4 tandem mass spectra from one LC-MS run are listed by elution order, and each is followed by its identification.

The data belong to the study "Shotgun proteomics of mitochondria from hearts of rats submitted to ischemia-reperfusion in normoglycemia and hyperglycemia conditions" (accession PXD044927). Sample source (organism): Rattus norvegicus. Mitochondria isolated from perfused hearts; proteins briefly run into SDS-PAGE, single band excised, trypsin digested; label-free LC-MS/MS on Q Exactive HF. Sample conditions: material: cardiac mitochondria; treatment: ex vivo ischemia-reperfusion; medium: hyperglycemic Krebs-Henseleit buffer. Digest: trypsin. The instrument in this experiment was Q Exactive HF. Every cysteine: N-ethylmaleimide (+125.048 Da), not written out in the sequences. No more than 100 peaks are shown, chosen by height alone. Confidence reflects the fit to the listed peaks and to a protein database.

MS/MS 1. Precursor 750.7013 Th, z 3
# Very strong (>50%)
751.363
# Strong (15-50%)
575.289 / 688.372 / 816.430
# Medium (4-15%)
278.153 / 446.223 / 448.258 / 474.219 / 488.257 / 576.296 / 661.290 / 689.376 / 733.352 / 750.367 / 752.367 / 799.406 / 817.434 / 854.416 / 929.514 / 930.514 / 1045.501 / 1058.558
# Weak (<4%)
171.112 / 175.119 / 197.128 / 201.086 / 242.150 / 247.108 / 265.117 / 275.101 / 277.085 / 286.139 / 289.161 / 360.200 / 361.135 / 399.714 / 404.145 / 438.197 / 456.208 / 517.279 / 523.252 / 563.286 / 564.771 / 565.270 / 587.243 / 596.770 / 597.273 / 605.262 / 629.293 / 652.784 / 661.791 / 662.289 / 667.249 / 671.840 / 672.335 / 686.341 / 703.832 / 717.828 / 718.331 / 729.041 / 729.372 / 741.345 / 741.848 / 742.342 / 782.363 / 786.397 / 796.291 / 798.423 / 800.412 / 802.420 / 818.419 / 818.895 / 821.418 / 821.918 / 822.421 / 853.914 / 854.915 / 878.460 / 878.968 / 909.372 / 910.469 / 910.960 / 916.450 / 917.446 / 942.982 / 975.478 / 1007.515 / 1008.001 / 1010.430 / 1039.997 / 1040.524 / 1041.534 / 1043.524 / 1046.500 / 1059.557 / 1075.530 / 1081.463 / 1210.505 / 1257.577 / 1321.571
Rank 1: KKMEGDLNEM(+15.99)EIQLSQANR, probability 0.99
Chemical formula: C91H156N28O34S2
Annotation: y1 175.12, int. IQ 242.15, int. EM(+15.99) 277.09, int. GDL 286.14, y2 289.16, y3 360.20, y7-H2O++ 399.71, y4 488.26, b4 517.28, b9++ 523.25, y5 575.29, y5 M+1 576.30, b10++ 596.77, b10++ M+1 597.27, b11++ 661.29, b11++ M+1 661.79, b11++ M+2 662.29, y6 688.37, y6 M+1 689.38, b12++ 717.83, b12++ M+1 718.33, y7-H2O 798.42, y7-NH3 799.41, y7-NH3 M+1 800.41, y7 816.43, y7 M+1 817.43, b8 916.45, b8 M+1 917.45, y8 929.51, y8 M+1 930.51, b9 1045.50, b9 M+1 1046.50, y9 1058.56, y9 M+1 1059.56, b11-CH4SO 1257.58, b11 1321.57

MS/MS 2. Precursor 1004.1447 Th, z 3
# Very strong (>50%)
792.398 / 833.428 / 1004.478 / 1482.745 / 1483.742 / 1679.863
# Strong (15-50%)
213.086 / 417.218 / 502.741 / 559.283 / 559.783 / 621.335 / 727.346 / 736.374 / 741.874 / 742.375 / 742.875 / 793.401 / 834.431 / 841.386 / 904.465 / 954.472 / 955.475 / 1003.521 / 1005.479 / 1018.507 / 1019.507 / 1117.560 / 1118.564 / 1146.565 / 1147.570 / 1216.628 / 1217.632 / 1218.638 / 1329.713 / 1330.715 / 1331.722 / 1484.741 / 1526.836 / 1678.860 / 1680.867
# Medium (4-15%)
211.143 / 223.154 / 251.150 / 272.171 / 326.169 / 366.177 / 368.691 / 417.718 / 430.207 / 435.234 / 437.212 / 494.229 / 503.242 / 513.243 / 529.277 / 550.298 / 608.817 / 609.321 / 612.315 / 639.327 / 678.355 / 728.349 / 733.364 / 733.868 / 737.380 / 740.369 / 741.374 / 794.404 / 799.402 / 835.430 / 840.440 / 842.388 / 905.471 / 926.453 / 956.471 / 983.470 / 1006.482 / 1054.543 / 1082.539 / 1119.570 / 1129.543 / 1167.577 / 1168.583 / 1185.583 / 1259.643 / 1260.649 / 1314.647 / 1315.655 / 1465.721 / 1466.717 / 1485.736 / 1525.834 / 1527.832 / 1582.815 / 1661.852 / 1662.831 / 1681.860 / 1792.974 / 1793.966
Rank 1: VEHFVQWGVDNYNYLQNAPPGFYPR, probability 0.99
Chemical formula: C142H192N36O38
Annotation: y2 272.17, b3 366.18, y6++ 368.69, y7++ 417.22, y7++ M+1 417.72, y3 435.23, b4 513.24, b5 612.32, y5 639.33, y6 736.37, y6 M+1 737.38, b6 740.37, b6 M+1 741.37, y7 833.43, y7 M+1 834.43, y7 M+2 835.43, y8 904.47, y8 M+1 905.47, b7 926.45, a8 955.48, a8 M+1 956.47, b8 983.47, y9 1018.51, y9 M+1 1019.51, a9 1054.54, b9 1082.54, y10-NH3 1129.54, y10 1146.57, y10 M+1 1147.57, y11 1259.64, y11 M+1 1260.65
Likely interfering peptide: HIADLAGNPDLVLPVPAFNVINGGSHAGNK, charge 3, m/z 1003.19; its peaks: b2 251.15, b4 437.21, b5 550.30, b6 621.34, b7 678.36, y8 727.35, b8 792.40, y9 841.39, y10 954.47, b10 1004.48, b11 1117.56, y12 1167.58, b12 1216.63, y13 1314.65, b13 1329.71, y15 1482.75, b15 1525.83, y17 1678.86

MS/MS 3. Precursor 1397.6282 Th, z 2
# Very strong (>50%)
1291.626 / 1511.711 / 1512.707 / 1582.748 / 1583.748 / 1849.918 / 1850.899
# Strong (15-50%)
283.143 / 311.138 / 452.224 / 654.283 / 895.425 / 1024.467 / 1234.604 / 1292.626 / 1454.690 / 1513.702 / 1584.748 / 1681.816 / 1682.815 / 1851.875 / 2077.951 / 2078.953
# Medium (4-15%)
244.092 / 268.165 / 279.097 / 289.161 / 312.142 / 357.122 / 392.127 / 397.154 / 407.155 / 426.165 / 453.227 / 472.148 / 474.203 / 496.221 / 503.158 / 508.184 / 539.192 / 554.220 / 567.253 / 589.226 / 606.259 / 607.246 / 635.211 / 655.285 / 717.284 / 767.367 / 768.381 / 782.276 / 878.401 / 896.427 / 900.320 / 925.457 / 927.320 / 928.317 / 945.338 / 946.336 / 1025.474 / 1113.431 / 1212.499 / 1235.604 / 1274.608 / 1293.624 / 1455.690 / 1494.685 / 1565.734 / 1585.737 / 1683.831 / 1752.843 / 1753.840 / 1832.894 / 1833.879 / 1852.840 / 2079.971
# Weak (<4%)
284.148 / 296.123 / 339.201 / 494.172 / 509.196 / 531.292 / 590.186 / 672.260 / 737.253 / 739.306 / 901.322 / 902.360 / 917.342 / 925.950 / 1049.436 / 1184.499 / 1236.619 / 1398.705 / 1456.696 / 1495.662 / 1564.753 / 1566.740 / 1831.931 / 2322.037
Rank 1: YFYDQCPAVAGYGPIEQLSDYNR, probability 0.99
Chemical formula: C127H176N30O40S
Annotation: int. DQ 244.09, int. PAV 268.17, int. YD 279.10, a2 283.14, a2 M+1 284.15, y2 289.16, b2 311.14, b2 M+1 312.14, int. PAVA 339.20, int. QC 357.12, int. CPA 397.15, int. YDQ 407.16, int. FYD 426.17, y3 452.22, y3 M+1 453.23, int. DQC 472.15, b3 474.20, int. CPAV 496.22, int. FYDQ 554.22, y4 567.25, b4 589.23, int. YDQC 635.21, y5 654.28, y5 M+1 655.29, b5 717.28, y6 767.37, y7-NH3 878.40, y7 895.43, y7 M+1 896.43, y17++ 925.46, b6 945.34, b6 M+1 946.34, y8 1024.47, y8 M+1 1025.47, b8 1113.43, a9 1184.50, b9 1212.50, y10 1234.60, y10 M+1 1235.60, y11-NH3 1274.61, y11 1291.63, y11 M+1 1292.63, y11 M+2 1293.62, y12 1454.69, y12 M+1 1455.69, y12 M+2 1456.70, y13-NH3 1494.69, y13 1511.71, y13 M+1 1512.71, y13 M+2 1513.70, y14-NH3 1565.73, y14-NH3 M+1 1566.74, y14 1582.75, y14 M+1 1583.75, y14 M+2 1584.75, y15 1681.82, y15 M+1 1682.82, y15 M+2 1683.83, y16 1752.84, y16 M+1 1753.84, y17-NH3 1832.89, y17 1849.92, y18 2077.95, y18 M+1 2078.95, y18 M+2 2079.97

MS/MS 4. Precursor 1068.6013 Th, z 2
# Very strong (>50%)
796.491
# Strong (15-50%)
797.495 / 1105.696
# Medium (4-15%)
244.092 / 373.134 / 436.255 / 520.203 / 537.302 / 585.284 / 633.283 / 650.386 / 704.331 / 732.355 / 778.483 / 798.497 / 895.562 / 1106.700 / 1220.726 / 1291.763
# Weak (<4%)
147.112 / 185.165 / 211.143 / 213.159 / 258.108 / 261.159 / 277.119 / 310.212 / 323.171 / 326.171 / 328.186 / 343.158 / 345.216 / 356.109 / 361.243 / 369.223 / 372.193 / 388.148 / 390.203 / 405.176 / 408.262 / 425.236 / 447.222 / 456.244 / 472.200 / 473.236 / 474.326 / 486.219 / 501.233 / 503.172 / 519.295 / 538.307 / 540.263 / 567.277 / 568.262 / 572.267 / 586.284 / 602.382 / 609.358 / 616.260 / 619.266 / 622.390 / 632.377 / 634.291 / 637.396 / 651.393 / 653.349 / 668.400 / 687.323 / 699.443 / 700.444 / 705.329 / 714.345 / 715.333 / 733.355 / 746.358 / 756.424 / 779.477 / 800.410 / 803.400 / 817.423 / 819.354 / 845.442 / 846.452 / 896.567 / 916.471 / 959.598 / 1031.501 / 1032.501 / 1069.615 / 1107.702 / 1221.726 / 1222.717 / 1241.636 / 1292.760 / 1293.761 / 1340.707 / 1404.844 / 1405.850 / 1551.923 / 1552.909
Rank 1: LVDQEFLADPLVPPQLTIK, probability 0.99
Chemical formula: C100H162N22O29
Annotation: y1 147.11, a2 185.17, int. PL 211.14, b2 213.16, int. DQ 244.09, int. QE 258.11, int. FL 261.16, int. EF 277.12, int. PLV 310.21, int. PPQ 323.17, int. DPL 326.17, b3 328.19, int. VDQ 343.16, y3 361.24, int. EFL-H2O 372.19, int. DQE 373.13, int. EFL 390.20, int. QEF 405.18, int. DPLV 425.24, int. PPQL 436.26, int. FLAD 447.22, b4 456.24, int. VDQE 472.20, y4 474.33, int. DQEF 520.20, int. PPQLT 537.30, int. PPQLT M+1 538.31, b5-H2O 567.28, b5-NH3 568.26, b5 585.28, b5 M+1 586.28, y5 602.38, int. PLVPPQ 632.38, int. PPQLTI 650.39, int. PPQLTI M+1 651.39, y6 699.44, y6 M+1 700.44, b6-H2O 714.35, b6-NH3 715.33, b6 732.36, b6 M+1 733.36, y7-H2O 778.48, y7 796.49, y7 M+1 797.50, y7 M+2 798.50, b7 845.44, b7 M+1 846.45, y8 895.56, y8 M+1 896.57, b8 916.47, b9 1031.50, b9 M+1 1032.50, y10 1105.70, y10 M+1 1106.70, y10 M+2 1107.70, y11 1220.73, y11 M+1 1221.73, b11 1241.64, y12 1291.76, y12 M+1 1292.76, y12 M+2 1293.76, b12 1340.71, y13 1404.84, y13 M+1 1405.85, y14 1551.92